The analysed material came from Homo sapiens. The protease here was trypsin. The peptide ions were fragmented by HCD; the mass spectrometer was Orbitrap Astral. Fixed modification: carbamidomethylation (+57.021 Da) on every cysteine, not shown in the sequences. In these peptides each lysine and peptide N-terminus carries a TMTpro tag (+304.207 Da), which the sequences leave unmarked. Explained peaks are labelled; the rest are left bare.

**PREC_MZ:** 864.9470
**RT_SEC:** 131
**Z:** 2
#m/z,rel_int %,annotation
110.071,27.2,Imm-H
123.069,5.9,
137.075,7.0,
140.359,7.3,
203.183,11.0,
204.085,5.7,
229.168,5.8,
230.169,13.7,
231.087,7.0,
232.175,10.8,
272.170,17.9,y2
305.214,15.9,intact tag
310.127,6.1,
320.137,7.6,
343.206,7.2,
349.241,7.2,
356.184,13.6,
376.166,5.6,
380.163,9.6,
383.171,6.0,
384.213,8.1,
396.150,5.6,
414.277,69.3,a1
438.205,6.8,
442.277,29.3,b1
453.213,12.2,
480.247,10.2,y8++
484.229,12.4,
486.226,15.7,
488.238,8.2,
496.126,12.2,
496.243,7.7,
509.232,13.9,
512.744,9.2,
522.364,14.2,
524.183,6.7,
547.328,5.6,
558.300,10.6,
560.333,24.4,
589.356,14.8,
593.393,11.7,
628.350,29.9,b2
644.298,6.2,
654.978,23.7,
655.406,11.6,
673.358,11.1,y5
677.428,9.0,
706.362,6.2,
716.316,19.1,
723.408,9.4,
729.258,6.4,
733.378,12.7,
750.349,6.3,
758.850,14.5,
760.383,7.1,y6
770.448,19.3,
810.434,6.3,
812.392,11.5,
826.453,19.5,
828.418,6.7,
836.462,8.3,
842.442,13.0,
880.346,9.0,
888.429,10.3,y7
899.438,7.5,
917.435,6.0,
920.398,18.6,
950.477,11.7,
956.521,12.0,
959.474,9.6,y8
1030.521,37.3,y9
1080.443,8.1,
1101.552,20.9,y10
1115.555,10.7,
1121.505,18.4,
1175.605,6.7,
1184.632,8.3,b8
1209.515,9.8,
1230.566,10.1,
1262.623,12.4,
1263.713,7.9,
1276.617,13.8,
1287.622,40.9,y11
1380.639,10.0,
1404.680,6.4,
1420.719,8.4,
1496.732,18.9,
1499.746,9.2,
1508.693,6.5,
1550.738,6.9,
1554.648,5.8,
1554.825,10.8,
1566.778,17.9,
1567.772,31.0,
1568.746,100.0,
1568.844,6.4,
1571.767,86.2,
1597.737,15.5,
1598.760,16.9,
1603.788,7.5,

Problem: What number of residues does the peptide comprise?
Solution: A total of 12 residues.

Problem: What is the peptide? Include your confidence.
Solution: HWAAAQSQCLPR [confident, 99%]

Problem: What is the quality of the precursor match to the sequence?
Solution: m/z (calc) = 864.9498; error = -3.2 ppm.

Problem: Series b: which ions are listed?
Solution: b1, b2 and b8.

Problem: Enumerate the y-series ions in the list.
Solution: y2, y5, y6, y7, y8, y9, y10 and y11.

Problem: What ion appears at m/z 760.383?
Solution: m/z 760.383 is identified as y6, representing the last 6 residues (SQCLPR), charge 1+.